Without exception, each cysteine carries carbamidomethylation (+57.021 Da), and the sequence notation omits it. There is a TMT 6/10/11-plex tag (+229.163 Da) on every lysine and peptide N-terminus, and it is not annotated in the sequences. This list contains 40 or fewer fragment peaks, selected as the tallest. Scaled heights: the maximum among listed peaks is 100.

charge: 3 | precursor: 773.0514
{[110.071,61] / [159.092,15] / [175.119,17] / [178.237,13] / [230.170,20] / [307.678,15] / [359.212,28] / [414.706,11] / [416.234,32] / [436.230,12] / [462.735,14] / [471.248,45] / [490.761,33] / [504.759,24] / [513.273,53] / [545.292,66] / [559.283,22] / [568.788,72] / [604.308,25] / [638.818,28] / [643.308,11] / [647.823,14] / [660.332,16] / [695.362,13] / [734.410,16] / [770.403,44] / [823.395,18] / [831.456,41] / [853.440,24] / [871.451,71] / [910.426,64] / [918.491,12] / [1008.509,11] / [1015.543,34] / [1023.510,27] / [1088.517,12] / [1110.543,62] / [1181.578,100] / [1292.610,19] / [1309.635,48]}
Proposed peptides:
#1 EWPQTHQASISYTGPTER (0.99)
Mods: only the fixed ones | Chemical formula: C99[13C]4H154N27[15N]O33 | Calculated mass: 2316.1338 Da | Mass error: -0.6 ppm | Explained intensity: 73% | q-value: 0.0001 | From protein: Acylglycerol kinase, mitochondrial (AGK, A0ABI7YVQ5) | Location: 243-260 | Neutral mass: 2316.132 Da | Order taken from the database: P3-Q4, G14-E17
Assigned peaks: y11+ (1181.578), b7++ (568.788), b5+ (871.451), b2+ (545.292), y8+ (910.426), y10+ (1110.543), immonium H (110.071), y12+ (1309.635), b4+ (770.403), b9-H2O++ (638.818), b1+ (359.212), y9+ (1023.510), b8++ (604.308), b6++ (504.759), b5-H2O+ (853.440), y5+ (559.283), intact tag (230.170), y12-NH3+ (1292.610), y7+ (823.395), y1+ (175.119), y6+ (660.332), immonium W (159.092), b9++ (647.823), b10-H2O++ (695.362), b6+ (1008.509), y6-NH3+ (643.308)

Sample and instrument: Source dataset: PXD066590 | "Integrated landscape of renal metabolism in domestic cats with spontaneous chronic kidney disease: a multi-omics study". The sample derives from Felis catus. Recorded for this sample: material: kidney medulla. For digestion, trypsin was used. Instrument for these spectra: Orbitrap Fusion Lumos.